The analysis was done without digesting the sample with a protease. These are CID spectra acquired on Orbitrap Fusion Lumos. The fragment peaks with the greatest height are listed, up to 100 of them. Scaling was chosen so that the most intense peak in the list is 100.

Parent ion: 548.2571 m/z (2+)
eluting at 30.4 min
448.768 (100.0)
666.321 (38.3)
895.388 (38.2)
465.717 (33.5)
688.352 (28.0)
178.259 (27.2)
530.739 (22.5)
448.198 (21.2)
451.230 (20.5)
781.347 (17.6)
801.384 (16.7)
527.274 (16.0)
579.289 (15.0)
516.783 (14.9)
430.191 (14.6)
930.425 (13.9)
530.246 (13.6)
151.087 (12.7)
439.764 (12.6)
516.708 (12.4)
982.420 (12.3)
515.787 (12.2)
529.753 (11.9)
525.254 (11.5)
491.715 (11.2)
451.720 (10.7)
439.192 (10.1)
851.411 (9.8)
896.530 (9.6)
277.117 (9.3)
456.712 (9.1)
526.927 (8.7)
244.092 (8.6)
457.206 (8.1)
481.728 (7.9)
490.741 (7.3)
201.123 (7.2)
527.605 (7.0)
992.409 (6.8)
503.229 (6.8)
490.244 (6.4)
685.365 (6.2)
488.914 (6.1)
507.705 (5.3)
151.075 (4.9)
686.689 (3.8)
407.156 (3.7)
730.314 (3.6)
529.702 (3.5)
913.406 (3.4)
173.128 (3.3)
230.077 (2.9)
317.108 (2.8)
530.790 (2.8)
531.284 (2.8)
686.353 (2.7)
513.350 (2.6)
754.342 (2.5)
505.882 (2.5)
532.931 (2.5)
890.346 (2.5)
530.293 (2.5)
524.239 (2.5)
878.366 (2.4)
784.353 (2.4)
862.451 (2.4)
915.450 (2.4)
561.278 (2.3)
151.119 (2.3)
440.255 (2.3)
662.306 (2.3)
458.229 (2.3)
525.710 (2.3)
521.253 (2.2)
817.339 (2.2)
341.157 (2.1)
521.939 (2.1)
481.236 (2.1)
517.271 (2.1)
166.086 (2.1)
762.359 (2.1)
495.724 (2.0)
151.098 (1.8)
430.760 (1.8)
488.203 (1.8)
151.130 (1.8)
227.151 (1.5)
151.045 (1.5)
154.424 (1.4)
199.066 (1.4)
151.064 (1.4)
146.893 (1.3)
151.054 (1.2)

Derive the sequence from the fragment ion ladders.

The precursor has m/z 548.2571 and charge 2+, which gives a neutral mass of 1094.500 Da.

The y ions, taken from the C-terminus, build up from water plus a proton (19.018):
y1 166.086: +147.068 = F
y3 451.230: +285.144 = possibly E + R, or V + W (order not shown)
y4 579.289: +128.059 = Q
y5 666.321: +87.032 = S
y6 781.347: +115.026 = D
y7 895.388: +114.041 = N
y8 982.420: +87.032 = S
Difference between MH+ and the last y ion: 113.09 = L/I

b ions read from the N-terminal end; the starting point is a proton (1.007):
b2 201.123: +200.116 = possibly L/I + S, or T + V (order not shown)
b4 430.191: +229.068 = possibly D + N (order not shown)
b 801.384: +371.193 = an unread stretch
b 930.425: +129.041 = E
(MH+ - H2O) less the final b ion: 147.07 = F

Across the two ladders, b 801.384 to the complement of y 451.230: 156.10 = R

matched_peptide = LSNDSQREF; calculated_mass = 1094.499 Da. The ladders do not distinguish L from I.

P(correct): 0.99
Explained peaks:
y5: 666.321
y7: 895.388
b8^2+: 465.717
y7^2+: 448.198
y3: 451.230
y6: 781.347
b7: 801.384
y4: 579.289
b4: 430.191
b8: 930.425
y8: 982.420
y8^2+: 491.715
y7-18^2+: 439.192
y2-18: 277.117
b8-18^2+: 456.712
b8-17^2+: 457.206
b2: 201.123
b8-17: 913.406
a2: 173.128
SND internal: 317.108
y7-17: 878.366
b7-17: 784.353
y4-18: 561.278
y1: 166.086